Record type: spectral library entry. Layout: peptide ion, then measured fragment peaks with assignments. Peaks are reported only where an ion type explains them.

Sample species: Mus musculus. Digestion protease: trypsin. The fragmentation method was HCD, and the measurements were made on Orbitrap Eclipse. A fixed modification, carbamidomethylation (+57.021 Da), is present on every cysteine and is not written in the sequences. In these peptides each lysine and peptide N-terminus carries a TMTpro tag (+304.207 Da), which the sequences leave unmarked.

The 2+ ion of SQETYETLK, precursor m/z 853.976
mass: 305.214 i: 66 assignment: intact tag
mass: 364.251 i: 8 assignment: a_1
mass: 392.246 i: 31 assignment: b_1
mass: 451.320 i: 100 assignment: y_1
mass: 520.305 i: 21 assignment: b_2
mass: 564.404 i: 28 assignment: y_2
mass: 621.353 i: 11 assignment: a_3
mass: 649.347 i: 37 assignment: b_3
mass: 665.451 i: 39 assignment: y_3
mass: 750.395 i: 33 assignment: b_4
mass: 794.494 i: 25 assignment: y_4
mass: 844.971 i: 10 assignment: precursor-H2O++
mass: 885.463 i: 15 assignment: a_5
mass: 913.457 i: 31 assignment: b_5
mass: 957.557 i: 23 assignment: y_5
mass: 1014.505 i: 8 assignment: a_6
mass: 1042.500 i: 53 assignment: b_6
mass: 1058.603 i: 21 assignment: y_6
mass: 1125.536 i: 16 assignment: b_7-H2O
mass: 1143.547 i: 38 assignment: b_7
mass: 1187.646 i: 10 assignment: y_7
mass: 1238.620 i: 16 assignment: b_8-H2O
mass: 1256.630 i: 20 assignment: b_8
P(correct): 0.99